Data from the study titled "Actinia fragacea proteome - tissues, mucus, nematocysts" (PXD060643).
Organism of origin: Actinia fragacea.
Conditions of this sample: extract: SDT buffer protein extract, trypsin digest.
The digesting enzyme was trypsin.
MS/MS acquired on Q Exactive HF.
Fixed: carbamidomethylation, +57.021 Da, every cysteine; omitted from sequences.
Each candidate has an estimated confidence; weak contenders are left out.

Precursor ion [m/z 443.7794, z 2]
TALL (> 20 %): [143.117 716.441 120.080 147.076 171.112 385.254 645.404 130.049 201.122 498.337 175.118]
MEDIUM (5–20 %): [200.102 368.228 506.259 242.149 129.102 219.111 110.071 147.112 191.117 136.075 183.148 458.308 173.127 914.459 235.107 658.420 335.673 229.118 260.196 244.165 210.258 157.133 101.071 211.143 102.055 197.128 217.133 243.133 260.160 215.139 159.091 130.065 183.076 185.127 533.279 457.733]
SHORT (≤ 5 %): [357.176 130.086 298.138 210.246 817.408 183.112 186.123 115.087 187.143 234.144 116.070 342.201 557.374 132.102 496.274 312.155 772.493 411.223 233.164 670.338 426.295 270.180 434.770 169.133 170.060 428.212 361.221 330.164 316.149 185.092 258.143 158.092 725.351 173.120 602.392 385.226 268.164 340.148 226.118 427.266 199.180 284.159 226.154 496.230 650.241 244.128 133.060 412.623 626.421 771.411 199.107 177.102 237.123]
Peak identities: 175.118 (y1 +R), 385.254 (y3 +PI), 498.337 (y4 +I), 645.404 (y5 +F), 716.441 (y6 +A), 171.112 (b2 +GI), 242.149 (b3 +A), 158.092 (y1-NH3), 368.228 (y3-NH3), 143.117 (a2), 434.770 (prec-H2O^2+), 157.133 (internal-IA-CO), 183.148 (internal-IP-CO), 185.127 (internal-IA), 191.117 (internal-AF-CO), 211.143 (internal-IP), 219.111 (internal-AF), 120.080 (F immonium)
Matches: {"GIAFIPIR": "confident, 98%"}
Modifications: none
Formula: C43H71N11O9
Precursor mass error: +0.7 ppm
Matched intensity: 49%
Backbone bonds with an ion: 5 of 7
From protein: Adenine phosphoribosyltransferase (LOC116288533, A0A6P8H6U0)
Termini: one end was not made by the enzyme